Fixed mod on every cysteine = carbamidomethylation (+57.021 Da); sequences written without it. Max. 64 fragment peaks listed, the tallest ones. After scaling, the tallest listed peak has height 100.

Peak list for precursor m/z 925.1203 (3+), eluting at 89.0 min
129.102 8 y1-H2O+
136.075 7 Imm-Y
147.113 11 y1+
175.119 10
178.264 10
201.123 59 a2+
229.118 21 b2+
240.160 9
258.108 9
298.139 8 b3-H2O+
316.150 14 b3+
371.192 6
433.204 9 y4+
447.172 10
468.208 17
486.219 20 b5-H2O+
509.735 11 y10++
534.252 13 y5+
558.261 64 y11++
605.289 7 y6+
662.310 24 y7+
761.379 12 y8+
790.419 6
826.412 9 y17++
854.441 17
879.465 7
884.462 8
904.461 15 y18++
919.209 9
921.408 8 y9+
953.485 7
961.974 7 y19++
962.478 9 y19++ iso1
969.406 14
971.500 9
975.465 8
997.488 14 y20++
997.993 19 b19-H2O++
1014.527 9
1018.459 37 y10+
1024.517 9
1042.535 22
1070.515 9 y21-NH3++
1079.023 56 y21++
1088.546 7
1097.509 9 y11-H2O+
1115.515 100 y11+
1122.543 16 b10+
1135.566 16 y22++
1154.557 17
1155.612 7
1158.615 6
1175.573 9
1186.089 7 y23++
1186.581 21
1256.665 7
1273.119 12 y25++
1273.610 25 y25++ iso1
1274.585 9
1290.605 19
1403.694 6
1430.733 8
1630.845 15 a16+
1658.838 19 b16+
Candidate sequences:
#1 DISSTIYADRPPALSAPPCVGATGNDK - confident
Formula: C118H189N33O42S
Error: +0.1 ppm
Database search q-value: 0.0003
Protein match: Probable transcription factor TDA9 (TDA9, Q04545)
Residues: 14-40
Organism: Saccharomyces cerevisiae
Measured neutral mass: 2772.339 Da
Stretches of unproven order: D1-I2, P11-A16, G24-D26

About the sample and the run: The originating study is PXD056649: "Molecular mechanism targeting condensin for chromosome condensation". In terms of species, the sample is from Saccharomyces cerevisiae. Conditions of this sample: material: recombinant full-length Sgo1 with condensin holo-complex; treatment: BS3 crosslinking; extract: gel band, GluC then trypsin digest. The digest was prepared with trypsin. Instrument for these spectra: Orbitrap Fusion Lumos.